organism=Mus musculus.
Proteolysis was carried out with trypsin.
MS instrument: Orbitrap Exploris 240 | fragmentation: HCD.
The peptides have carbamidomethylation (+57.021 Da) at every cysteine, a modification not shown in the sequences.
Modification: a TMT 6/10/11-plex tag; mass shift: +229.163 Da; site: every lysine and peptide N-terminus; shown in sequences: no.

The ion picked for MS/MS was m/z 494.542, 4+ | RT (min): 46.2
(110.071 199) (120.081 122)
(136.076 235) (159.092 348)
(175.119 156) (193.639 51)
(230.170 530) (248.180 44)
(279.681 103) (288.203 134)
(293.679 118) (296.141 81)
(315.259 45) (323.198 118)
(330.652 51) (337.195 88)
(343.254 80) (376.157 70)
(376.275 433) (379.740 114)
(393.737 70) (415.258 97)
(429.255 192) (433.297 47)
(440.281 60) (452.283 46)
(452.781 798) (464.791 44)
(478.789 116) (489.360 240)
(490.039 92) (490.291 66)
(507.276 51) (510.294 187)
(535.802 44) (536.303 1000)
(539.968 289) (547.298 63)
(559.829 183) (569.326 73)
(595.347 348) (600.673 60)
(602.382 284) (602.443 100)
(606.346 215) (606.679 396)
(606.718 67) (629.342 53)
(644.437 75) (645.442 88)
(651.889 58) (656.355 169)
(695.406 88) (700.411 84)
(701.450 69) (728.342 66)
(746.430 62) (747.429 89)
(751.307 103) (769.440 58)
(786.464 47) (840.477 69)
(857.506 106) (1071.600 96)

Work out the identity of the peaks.
159.092 is immonium W, 193.639 is b1++, 230.170 is intact tag, 293.679 is b3++, 337.195 is b4++, 376.275 is y1, 393.737 is b5++, 429.255 is b6++, 440.281 is b2-NH3, 452.781 is y5++, 478.789 is b7++, 490.039 is parent-H2O++++, 490.291 is parent-H2O++++ iso1, 510.294 is y6++, 536.303 is b8++, 559.829 is y7++, 569.326 is b3-NH3, 595.347 is y8++, 602.382 is y3-NH3, 629.342 is b9++, 651.889 is y9++, 656.355 is b4-NH3, 695.406 is y10++, 701.450 is y4-NH3, 769.440 is b5-NH3, 786.464 is b5, 840.477 is b6-NH3, 857.506 is b6, 1071.600 is b8

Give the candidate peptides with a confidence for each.
RAESLAVDWVSRK
Confidence: 99%
Other possibilities: none close